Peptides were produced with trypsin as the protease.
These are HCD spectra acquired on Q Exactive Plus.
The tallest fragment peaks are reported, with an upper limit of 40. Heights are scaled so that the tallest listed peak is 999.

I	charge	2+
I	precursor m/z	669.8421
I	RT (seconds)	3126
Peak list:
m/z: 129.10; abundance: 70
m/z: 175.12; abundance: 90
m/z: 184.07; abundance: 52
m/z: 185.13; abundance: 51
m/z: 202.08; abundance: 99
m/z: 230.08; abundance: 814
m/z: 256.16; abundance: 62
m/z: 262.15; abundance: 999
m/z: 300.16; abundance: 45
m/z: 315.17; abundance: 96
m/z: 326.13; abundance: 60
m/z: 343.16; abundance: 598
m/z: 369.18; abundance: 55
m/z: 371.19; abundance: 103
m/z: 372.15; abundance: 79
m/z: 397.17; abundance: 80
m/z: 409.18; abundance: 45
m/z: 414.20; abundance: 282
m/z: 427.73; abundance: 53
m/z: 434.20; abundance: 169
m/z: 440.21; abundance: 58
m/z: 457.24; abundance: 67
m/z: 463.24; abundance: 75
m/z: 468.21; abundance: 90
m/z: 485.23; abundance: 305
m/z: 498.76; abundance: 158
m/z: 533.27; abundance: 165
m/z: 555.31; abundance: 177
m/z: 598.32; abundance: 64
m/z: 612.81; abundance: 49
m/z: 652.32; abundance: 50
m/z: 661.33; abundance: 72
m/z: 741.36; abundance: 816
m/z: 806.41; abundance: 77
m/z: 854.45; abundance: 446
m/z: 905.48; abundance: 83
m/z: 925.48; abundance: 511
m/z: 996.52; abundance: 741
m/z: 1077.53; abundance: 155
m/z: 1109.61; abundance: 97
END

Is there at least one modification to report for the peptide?
Modifications to report: none.

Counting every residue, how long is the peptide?
Number of residues: 13.

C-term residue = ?
R = arginine.

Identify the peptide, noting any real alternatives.
1) NDIAAIAHVGDSR | high

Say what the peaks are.
175.12	y1
185.13	internal IA
202.08	a2
230.08	b2
256.16	internal IAA
262.15	y2
300.16	internal DIA
315.17	a3
326.13	b3-17
343.16	b3
371.19	y7^2
397.17	b4-17
409.18	internal HVGD
414.20	b4
427.73	y8^2
434.20	y4
457.24	a5
463.24	y9^2
468.21	b5-17
485.23	b5
498.76	y10^2
533.27	y5
555.31	y11^2
598.32	b6
612.81	y12^2
661.33	prec-17^2
741.36	y7
806.41	b8
854.45	y8
905.48	b9
925.48	y9
996.52	y10
1077.53	b11
1109.61	y11

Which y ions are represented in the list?
y1, y2, y4, y5, y7, y8, y9, y10, y11 and y12.

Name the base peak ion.
The peak at m/z 262.15 is assigned to y2, which represents the last 2 residues (SR), charge 1+.

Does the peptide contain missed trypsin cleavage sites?
None.